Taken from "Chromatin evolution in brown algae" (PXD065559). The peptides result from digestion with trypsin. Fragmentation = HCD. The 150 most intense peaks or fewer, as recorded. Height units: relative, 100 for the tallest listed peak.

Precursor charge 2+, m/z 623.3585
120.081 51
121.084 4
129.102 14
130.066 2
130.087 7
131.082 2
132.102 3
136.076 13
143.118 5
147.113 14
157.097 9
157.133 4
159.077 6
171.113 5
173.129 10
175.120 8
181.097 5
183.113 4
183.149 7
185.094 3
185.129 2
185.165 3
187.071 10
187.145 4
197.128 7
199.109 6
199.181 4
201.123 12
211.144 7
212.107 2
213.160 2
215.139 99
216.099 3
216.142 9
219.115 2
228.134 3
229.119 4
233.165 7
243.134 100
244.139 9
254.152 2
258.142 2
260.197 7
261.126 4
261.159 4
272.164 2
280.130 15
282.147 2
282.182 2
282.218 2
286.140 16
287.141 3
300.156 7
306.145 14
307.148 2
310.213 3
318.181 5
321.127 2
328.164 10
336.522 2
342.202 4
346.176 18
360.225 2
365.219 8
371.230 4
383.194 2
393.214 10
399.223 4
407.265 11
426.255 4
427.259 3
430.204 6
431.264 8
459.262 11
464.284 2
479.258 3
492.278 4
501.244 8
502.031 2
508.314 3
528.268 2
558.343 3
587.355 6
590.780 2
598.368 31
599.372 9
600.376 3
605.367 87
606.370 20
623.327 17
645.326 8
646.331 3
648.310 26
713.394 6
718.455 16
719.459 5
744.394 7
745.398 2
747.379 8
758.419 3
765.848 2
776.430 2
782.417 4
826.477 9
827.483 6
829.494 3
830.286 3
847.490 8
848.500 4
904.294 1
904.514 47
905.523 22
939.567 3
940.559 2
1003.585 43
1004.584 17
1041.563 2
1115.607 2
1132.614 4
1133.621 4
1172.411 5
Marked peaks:
147.113 y1 +K
260.197 y2 +I
407.265 y3 +F
508.314 y4 +T
605.367 y5 +P
718.455 y6 +I
847.490 y7 +E
904.514 y8 +G
1003.585 y9 +V
1132.614 y10 +E
243.134 b2 +LE
342.202 b3 +V
399.223 b4 +G
528.268 b5 +E
129.102 y1-H2O
130.087 y1-NH3
587.355 y5-H2O
829.494 y7-H2O
1115.607 y10-NH3
215.139 a2
371.230 a4
157.097 VG internal
159.077 GE-CO internal
171.113 PT-CO internal
181.097 PT-H2O internal
183.149 IP-CO internal
187.071 GE internal
199.109 PT internal
201.123 EV-CO internal
211.144 IP internal
229.119 EV internal
233.165 FI-CO internal
261.159 FI internal
282.147 GEI-H2O internal
286.140 EVG internal
300.156 GEI internal
328.164 PTF-H2O internal
346.176 PTF internal
459.262 IPTF internal
120.081 immonium F
121.084 immonium F 13C
216.142 a2 13C
244.139 b2 13C
287.141 EVG internal 13C
606.370 y5 13C
719.459 y6 13C
848.500 y7 13C
905.523 y8 13C
1004.584 y9 13C
1133.621 y10 13C
Best hit: LEVGEIPTFIK (prob. 99%)
Modified residues: none
Monoisotopic mass: 1244.7016 Da
Share of listed intensity explained: 68%
Bond coverage: 10 of 10
Protein match: ATP synthase subunit alpha (atpA, A0A6B7IHV9)
Termini: one end was not made by the enzyme
Order taken from the database: none